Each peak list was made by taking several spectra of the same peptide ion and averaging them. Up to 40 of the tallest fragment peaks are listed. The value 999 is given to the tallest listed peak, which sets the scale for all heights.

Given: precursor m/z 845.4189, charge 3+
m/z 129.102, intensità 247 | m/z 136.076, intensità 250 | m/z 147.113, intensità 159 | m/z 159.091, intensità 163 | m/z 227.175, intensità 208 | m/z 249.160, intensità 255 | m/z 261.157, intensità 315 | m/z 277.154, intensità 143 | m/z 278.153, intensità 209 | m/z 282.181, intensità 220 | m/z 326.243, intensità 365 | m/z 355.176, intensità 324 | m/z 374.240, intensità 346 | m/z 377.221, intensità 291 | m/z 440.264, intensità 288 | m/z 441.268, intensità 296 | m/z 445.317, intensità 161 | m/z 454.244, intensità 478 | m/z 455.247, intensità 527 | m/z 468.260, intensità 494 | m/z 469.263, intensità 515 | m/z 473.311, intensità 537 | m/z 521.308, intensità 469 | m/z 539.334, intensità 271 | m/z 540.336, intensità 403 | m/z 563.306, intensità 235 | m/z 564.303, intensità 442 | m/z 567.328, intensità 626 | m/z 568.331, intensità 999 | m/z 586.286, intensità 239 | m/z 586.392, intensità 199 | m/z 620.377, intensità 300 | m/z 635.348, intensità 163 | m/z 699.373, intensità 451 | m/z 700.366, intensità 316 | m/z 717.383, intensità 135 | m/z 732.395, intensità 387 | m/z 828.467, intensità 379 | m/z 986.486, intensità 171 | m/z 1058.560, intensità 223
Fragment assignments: 563.31 [y(9)++], 699.37 [y(12)++ +SNA], 277.15 [b(2)+ +LY], 564.30 [b(4)+ +TW], 249.16 [a(2)+], 136.08 [immonium Y], 159.09 [immonium W]
Plausible peptides:
#1 LYTWDEEVTSNAVEVHVHHLR	0.60

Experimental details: The sample originates from Escherichia coli. These are HCD spectra.